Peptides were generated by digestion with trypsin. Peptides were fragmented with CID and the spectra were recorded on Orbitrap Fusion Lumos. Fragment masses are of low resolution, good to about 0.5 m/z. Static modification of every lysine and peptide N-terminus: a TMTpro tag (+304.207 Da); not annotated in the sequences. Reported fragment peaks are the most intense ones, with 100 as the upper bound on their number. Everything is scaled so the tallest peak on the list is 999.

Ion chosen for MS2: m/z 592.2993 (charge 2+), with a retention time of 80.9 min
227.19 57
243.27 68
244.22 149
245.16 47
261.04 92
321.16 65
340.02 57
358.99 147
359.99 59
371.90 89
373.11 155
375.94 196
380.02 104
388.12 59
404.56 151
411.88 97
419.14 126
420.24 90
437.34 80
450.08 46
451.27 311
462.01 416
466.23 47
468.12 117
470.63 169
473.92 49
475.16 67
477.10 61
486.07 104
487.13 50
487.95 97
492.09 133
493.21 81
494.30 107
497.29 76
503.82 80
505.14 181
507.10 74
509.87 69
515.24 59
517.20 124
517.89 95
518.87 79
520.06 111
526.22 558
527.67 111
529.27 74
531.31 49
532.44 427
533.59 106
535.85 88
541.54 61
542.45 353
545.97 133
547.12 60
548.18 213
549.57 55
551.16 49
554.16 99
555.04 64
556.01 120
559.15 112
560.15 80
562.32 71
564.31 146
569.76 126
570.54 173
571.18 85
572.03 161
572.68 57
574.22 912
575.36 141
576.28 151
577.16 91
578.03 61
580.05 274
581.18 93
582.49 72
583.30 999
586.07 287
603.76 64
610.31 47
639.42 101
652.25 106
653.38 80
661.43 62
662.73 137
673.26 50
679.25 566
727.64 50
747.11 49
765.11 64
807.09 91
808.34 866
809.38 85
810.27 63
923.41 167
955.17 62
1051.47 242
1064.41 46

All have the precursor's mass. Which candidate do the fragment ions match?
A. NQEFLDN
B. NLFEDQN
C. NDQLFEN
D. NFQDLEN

B - NLFEDQN.

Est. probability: 99%
Interpreted peaks: 261.04 -> y2, 375.94 -> y3, 505.14 -> y4, 652.25 -> y5, 419.14 -> b1, 532.44 -> b2, 679.25 -> b3, 808.34 -> b4, 923.41 -> b5, 1051.47 -> b6, 515.24 -> b2-NH3, 661.43 -> b3-H2O, 583.30 -> parent-H2O^2, 533.59 -> b2 13C, 809.38 -> b4 13C